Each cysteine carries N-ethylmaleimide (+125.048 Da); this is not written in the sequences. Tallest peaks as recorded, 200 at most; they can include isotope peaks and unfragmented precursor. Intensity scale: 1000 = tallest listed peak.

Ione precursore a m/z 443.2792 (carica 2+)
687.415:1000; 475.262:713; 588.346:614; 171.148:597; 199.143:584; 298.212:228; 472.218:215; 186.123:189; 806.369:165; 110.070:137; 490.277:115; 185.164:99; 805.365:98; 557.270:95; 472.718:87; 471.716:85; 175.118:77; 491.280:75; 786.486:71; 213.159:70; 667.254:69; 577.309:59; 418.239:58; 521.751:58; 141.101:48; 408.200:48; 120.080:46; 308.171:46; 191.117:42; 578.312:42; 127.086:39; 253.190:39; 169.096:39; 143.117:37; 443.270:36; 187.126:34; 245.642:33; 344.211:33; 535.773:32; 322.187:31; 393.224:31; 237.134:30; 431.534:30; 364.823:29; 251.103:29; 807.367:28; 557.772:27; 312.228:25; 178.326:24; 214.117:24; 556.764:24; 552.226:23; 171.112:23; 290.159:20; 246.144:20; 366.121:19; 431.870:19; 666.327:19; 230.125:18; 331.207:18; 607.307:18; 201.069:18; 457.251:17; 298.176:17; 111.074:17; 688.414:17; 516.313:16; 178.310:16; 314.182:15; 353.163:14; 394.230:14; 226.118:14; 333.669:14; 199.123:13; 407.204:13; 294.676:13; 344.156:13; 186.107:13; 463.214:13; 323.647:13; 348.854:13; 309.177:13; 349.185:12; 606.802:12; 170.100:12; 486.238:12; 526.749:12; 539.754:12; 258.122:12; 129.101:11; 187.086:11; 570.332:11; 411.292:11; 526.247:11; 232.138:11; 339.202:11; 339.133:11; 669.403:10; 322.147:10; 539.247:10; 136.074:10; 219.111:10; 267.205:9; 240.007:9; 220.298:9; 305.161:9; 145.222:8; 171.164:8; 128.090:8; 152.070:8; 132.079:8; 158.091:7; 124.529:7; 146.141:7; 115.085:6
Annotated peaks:
y1	175.118
y2	232.138
y3	331.207
y4	418.239
y5	475.262
y6	588.346
y6++	294.676
y7	687.415
y7++	344.211
y8	786.486
b2	199.143
b3	298.212
b4	411.292
y1-NH3	158.091
y3-NH3	314.182
y5-H2O	457.251
y6-H2O	570.332
y7-H2O	669.403
a2	171.148
internal LG-CO	143.117
internal LG	171.112
internal VL-CO	185.164
internal VL	213.159
internal VVL	312.228
y7 M+1	688.414
Possible identities: {"VVVLGSVGR": "99%"}
Molecular formula: C39H72N12O11
Calculated mass: 884.5444 Da
Error: -0.6 ppm
Explained intensity: 60%
Cleavages seen: 8 of 8
Probable second peptide in the scan: NVAVHCSPAFR (3+), giving b2 214.117, y2 322.187, y3 393.224, y4 490.277, y5 577.309, y6 805.365

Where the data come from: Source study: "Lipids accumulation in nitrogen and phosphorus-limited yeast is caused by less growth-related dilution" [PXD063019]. The study's record names Yarrowia lipolytica and Rhodotorula toruloides. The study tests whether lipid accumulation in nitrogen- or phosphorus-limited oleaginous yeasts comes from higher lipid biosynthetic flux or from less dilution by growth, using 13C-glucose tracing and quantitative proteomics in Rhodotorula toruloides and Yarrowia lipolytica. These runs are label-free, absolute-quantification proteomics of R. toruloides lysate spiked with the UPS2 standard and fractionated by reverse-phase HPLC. Conditions of this sample: strain: IFO0880; material: cells; method: label-free data-dependent acquisition, Orbitrap Fusion Lumos. The protease used was trypsin. Peptide fragmentation: HCD.